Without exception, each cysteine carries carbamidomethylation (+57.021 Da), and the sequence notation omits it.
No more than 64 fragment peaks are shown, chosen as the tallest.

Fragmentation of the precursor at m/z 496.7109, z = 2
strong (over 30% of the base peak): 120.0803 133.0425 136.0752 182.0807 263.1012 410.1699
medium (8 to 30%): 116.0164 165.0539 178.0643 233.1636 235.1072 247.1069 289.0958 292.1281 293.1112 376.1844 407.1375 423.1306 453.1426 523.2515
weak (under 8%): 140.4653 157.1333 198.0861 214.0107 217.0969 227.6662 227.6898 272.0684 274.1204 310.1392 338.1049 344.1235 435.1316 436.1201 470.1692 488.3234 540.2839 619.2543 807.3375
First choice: FDFLCQY (prob. 0.98)
Molecular formula: C47H61N9O13S | Calculated mass: 991.4110 Da | Error: -3.7 ppm | Backbone bonds with an ion: 5 of 6 | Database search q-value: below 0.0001 | Precursor neutral mass: 991.407 Da
Peak labels:
- y1, 182.0807
- y2, 310.1392
- y3, 470.1692
- b2, 263.1012
- b3, 410.1699
- b4, 523.2515
- y2-H2O, 292.1281
- y2-NH3, 293.1112
- y3-NH3, 453.1426
- a2, 235.1072
- LC internal, 274.1204
- CQ internal, 289.0958
- DFL internal, 376.1844
- F immonium, 120.0803
- C(cam) immonium, 133.0425
- Y immonium, 136.0752

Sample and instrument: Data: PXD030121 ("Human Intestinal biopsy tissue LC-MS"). The sample comes from Homo sapiens. Experimental condition: material: colon biopsy tissue; clinical group: severe ulcerative colitis; treatment: none (no infliximab history). The digest was prepared with trypsin. Spectra were acquired by HCD fragmentation; the instrument was Orbitrap Exploris 480.